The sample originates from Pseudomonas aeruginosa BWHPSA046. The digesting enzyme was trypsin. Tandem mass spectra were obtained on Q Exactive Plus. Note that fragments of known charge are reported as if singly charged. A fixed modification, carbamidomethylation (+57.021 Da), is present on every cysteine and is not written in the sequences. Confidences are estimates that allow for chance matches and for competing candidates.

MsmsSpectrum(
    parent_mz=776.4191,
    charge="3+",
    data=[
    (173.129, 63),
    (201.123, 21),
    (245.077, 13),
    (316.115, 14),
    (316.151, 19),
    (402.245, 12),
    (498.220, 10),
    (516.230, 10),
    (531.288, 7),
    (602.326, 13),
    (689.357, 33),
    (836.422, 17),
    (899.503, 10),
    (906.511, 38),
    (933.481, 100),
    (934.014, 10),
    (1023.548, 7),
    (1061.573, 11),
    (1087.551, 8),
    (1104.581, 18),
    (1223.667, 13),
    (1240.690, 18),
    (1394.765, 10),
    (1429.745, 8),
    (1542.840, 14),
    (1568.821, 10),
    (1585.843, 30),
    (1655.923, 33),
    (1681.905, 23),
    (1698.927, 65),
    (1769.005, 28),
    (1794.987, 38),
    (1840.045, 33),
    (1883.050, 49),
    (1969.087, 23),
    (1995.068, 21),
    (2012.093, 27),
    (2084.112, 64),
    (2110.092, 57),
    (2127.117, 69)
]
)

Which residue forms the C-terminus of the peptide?
Arginine [R].

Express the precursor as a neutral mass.
2326.235 Da [(m/z − 1.00728) × 3].

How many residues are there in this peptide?
Length: 21 residues.

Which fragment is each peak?
933.481 → y9+
2127.117 → y19+
1698.927 → y15+
173.129 → a2+
2110.092 → y19-NH3+
1883.050 → y17+
906.511 → y16++
1794.987 → y16-NH3+
689.357 → y7+
1585.843 → y14+
2012.093 → y18+
1681.905 → y15-NH3+
201.123 → b2+
1995.068 → y18-NH3+
316.151 → b3+
1104.581 → y10+
836.422 → y8+
316.115 → internal DEA
602.326 → y6+
245.077 → internal DE
1223.667 → b11+
402.245 → y4+
1394.765 → b12+
516.230 → b5+
1568.821 → y14-NH3+
498.220 → b5-H2O+
1429.745 → y13+
1087.551 → y10-NH3+
531.288 → y5+

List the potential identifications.
SLDEAILRPLDK(+43.01)PFSAEGGLR, 90%

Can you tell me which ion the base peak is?
It is y9+ at m/z 933.481: the last 9 residues (PFSAEGGLR), charge 1+.

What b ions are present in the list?
b2, b3, b5, b11 and b12.

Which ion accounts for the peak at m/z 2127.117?
m/z 2127.117 is y19+: the last 19 residues (DEAILRPLDKPFSAEGGLR), charge 1+.